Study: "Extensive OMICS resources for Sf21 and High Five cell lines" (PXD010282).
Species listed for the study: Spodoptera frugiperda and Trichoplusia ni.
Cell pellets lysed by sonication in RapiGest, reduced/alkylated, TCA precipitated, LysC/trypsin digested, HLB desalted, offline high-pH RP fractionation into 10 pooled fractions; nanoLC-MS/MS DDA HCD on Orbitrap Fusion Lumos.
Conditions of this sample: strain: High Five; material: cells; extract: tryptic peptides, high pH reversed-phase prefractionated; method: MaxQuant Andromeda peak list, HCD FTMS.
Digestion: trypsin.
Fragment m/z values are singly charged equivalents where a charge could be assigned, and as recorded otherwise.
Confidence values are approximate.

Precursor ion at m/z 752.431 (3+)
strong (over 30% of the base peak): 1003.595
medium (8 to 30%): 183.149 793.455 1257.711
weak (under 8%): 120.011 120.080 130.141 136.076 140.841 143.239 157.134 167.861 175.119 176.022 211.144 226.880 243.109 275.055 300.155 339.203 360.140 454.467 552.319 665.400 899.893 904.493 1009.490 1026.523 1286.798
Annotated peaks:
- 136.076: imm. Y
- 157.134: a2
- 175.119: y1
- 183.149: internal-LP-CO
- 211.144: internal-LP
- 243.109: internal-NQ
- 300.155: b3
- 339.203: internal-PLQ
- 552.319: y4
- 665.400: y5
- 793.455: y6
- 1003.595: y8
- 1009.490: b10-NH3
- 1026.523: b10
- 1286.798: y11
Potential peptides:
1) ALDLSNNQLGLLPLQITYLR, highly likely, 90%
Elemental formula: C102H171N27O30 | Calculated monoisotopic mass: 2254.2685 Da | Intensity explained: 77% | Bond coverage: 8 of 19 | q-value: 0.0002 | Measured neutral mass: 2254.271 Da | Stretches of unproven order: A1-D3, L4-L9, P13-L14, T17-L19